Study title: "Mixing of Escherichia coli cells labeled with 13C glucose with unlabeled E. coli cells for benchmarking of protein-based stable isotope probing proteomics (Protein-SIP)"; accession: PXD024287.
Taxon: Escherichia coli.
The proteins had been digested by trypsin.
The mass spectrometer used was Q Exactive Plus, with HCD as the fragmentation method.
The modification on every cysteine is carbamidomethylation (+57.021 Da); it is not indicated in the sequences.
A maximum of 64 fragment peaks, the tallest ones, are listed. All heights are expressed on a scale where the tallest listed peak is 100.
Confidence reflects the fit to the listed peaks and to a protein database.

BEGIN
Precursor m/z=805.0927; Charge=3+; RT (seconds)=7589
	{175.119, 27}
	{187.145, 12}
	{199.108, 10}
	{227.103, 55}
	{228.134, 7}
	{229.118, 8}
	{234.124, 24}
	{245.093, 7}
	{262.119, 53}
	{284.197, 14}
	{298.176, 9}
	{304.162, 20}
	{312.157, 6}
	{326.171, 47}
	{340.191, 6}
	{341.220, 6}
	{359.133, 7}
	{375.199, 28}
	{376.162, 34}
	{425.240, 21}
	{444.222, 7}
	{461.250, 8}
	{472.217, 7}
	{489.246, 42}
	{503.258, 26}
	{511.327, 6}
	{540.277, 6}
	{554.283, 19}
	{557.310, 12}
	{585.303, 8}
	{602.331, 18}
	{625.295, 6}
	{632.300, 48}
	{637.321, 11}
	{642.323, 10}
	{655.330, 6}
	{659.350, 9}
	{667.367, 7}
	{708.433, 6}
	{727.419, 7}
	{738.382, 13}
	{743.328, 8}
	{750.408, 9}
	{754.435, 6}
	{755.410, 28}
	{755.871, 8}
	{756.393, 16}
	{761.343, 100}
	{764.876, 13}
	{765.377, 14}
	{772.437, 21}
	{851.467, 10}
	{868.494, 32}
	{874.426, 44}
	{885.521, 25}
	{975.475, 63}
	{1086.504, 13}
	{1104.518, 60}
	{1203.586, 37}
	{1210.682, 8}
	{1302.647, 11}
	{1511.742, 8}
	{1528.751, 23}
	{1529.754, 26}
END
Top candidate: NFNLLGLLPEVVETIEEQAER (prob. 99%)
Mods: none
Chemical formula: C107H173N27O36
Error: +1.1 ppm
Backbone bonds with an ion: 18 of 20
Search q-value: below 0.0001
Protein match: NAD-dependent malic enzyme (maeA, Q8XAS9)
Location: 39-59
Measured neutral mass: 2412.256 Da
Order not fixed by the main ion series: N1-F2, P9-E10
What each peak is:
761.34,y6
975.48,y8
1104.52,y9
227.10,internal PE
262.12,b2
632.30,y5
326.17,internal PEV
874.43,y7
489.25,b4
1203.59,y10
376.16,b3
868.49,b8-NH3
375.20,y3
755.41,b7-NH3
175.12,y1
503.26,y4
1529.75,y13 isotope
885.52,b8
234.12,a2
1528.75,y13
772.44,b7
425.24,internal PEVV
304.16,y2
554.28,internal PEVVE
602.33,b5
284.20,internal LLG
765.38,y13++ isotope
1086.50,y9-H2O
764.88,y13++
1302.65,y11
199.11,internal PE-CO
642.32,b6-NH3
659.35,b6
585.30,b5-NH3
461.25,a4
755.87,y13-H2O++
1210.68,b11
229.12,internal EV
743.33,y6-H2O
245.09,b2-NH3
228.13,internal NL
359.13,b3-NH3
472.22,b4-NH3
341.22,internal NLL
655.33,internal PEVVET